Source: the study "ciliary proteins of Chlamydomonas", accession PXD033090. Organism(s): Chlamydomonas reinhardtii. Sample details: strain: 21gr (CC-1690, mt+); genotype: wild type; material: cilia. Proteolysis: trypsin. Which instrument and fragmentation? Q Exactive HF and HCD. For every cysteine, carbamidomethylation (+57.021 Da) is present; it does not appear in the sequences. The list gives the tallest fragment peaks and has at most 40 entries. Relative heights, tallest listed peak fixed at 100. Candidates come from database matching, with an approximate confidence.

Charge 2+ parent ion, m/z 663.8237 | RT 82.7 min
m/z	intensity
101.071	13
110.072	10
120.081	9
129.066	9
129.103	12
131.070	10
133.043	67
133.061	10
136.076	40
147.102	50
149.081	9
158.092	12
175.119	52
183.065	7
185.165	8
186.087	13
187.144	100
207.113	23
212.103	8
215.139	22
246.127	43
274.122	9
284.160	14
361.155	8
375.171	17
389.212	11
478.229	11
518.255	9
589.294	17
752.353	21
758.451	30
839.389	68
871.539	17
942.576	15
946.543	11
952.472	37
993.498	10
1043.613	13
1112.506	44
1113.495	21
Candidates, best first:
1) TLCLSYAEVDR	confident
Modified residues: only the fixed ones
Elemental formula: C56H91N15O20S
Error: +3.2 ppm
Share of listed intensity explained: 63%
Bonds covered: 8 of 10
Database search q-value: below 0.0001
Order not fixed by the main ion series: T1-L2, V9-D10
Explained peaks:
133.043,imm(C(cam))
136.076,imm(Y)
158.092,y1-17
175.119,y1
187.144,a2
215.139,b2
246.127,LC-28 internal
274.122,LC internal
361.155,CLS internal
375.171,b3
389.212,y3
518.255,y4
589.294,y5
752.353,y6
839.389,y7
952.472,y8
1112.506,y9